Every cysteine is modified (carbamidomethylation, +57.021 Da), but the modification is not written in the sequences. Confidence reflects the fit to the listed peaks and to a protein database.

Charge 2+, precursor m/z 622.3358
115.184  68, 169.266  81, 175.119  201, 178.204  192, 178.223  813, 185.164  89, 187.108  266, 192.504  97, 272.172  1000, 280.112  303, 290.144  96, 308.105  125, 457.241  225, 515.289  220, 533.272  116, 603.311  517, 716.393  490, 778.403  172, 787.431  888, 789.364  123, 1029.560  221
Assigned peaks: 175.119 y1, 290.144 y2, 603.311 y5, 716.393 y6, 787.431 y7, 1029.560 y8, 515.289 y8^2+, 457.241 b3, 187.108 a2
ID: DVK(+114.04)ALAIEDR
Estimated confidence: 99%
Modified residues: a diglycine remnant of ubiquitin on K3 | Chemical formula: C52H90N16O19 | Calculated mass: 1242.6568 Da | Bond coverage: 6 of 9 | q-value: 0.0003

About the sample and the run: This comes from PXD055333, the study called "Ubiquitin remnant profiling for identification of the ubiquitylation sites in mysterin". Taxonomy: Homo sapiens. Experimental condition: strain: HEK293T; material: cells; genotype: mysterin RING finger mutant (H4014N) overexpression; extract: K-ε-GG ubiquitin remnant peptide enrichment. Cleavage enzyme: trypsin. Data were collected with HCD fragmentation on Orbitrap Fusion Lumos.